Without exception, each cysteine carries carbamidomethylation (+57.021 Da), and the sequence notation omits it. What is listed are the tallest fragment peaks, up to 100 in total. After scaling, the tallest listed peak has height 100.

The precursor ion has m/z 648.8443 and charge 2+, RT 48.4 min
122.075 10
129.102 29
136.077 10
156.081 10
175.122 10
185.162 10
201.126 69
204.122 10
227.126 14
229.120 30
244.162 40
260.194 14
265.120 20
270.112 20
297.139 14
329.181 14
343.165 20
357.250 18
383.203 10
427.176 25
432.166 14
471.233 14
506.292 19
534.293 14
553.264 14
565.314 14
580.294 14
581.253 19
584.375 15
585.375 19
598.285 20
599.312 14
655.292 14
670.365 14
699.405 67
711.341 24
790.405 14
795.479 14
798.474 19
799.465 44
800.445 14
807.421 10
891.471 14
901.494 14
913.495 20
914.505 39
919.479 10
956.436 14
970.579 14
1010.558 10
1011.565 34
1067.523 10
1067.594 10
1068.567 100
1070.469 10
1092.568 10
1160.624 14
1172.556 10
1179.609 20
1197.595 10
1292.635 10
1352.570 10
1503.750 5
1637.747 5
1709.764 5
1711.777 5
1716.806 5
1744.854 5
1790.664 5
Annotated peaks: 129.102 (y1-H2O), 201.126 (a2), 229.120 (b2), 244.162 (y2), 357.250 (y3), 534.293 (y10++), 584.375 (y5), 585.375 (y5 isotope), 699.405 (y6), 798.474 (y7), 913.495 (y8), 914.505 (y8 isotope), 1010.558 (y9), 1011.565 (y9 isotope), 1067.594 (y10), 1179.609 (y11-NH3)
Hits: {"VEGPDVDVQIPK as its M+1 isotope": 0.45, "VEGPDVDLNLPK as its M+1 isotope": 0.40}
Different peptides fit this precursor.

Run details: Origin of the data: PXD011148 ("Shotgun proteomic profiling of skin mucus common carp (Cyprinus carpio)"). Sample from Cyprinus carpio. Recorded for this sample: material: skin mucus; treatment: Ichthyophthirius multifiliis exposure by cohabitation; time: 1 day post-exposure; group: exposed 1 day. Proteins were proteolysed with trypsin. The peptides were measured on TripleTOF 5600.